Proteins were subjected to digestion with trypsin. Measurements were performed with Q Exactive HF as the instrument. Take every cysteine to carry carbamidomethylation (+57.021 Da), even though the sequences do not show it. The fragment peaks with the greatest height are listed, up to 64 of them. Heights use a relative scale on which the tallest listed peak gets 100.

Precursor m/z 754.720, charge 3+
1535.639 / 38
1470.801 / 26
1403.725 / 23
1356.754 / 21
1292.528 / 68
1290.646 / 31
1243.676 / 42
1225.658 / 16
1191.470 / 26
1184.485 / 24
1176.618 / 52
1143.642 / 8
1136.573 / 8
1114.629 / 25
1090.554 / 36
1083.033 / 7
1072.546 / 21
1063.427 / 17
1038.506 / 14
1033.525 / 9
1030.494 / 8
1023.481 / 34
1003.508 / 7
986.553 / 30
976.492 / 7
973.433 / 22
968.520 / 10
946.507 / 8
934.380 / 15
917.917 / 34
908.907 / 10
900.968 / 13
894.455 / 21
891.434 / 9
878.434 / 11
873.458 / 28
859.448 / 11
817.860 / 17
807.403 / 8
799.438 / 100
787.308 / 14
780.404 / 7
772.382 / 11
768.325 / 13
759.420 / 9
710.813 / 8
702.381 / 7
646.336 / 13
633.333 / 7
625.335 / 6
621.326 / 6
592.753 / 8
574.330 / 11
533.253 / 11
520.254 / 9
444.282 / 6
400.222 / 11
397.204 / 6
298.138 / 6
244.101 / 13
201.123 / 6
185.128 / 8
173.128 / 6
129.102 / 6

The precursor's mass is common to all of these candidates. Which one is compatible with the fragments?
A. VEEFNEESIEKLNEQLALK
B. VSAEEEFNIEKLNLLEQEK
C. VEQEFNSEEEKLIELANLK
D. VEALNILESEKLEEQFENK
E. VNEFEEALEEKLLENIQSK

B (VSAEEEFNIEKLNLLEQEK). Per candidate, the matched b and y ions number 0 for A, 9 for B, 0 for C, 0 for D and 1 for E.

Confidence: secure
Peaks accounted for: y10 (1243.68); y8 (986.55); y7 (873.46); y12 (1470.80); y9 (1114.63); y11 (1356.75); y10-18 (1225.66); y17^2 (1038.51); y5 (646.34); y4 (533.25); y8-18 (968.52); y6 (759.42); y1-18 (129.10)